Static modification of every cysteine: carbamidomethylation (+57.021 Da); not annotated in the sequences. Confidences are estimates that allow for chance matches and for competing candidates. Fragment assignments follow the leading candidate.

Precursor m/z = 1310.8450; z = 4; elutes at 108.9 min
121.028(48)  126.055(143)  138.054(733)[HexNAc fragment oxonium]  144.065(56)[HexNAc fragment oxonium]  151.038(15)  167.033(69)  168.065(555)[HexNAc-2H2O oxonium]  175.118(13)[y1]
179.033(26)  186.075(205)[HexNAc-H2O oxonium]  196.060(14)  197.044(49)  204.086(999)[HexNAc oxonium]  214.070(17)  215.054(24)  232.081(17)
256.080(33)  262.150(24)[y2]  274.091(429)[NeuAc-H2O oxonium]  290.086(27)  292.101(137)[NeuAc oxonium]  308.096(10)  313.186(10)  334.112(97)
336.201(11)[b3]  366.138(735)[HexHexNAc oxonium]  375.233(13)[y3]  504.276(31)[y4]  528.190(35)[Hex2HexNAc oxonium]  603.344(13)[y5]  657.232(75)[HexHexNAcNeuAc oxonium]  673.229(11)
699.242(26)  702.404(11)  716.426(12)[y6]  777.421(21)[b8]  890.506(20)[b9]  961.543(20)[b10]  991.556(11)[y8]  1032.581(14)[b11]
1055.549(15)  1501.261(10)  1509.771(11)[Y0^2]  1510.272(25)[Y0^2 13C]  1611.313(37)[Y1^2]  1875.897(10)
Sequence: VVHAVEAALAAFNAQNNGSYFQLVEISR with an N-glycan of about 2222 Da, composition not settled - very likely, 90%
Precursor neutral mass: 5239.351 Da

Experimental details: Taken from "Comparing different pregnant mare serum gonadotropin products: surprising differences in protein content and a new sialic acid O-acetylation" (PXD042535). Organism: Equus caballus. Experimental condition: material: pregnant mare serum gonadotropin product; product: company D. The digesting enzyme was trypsin. Run on Q Exactive.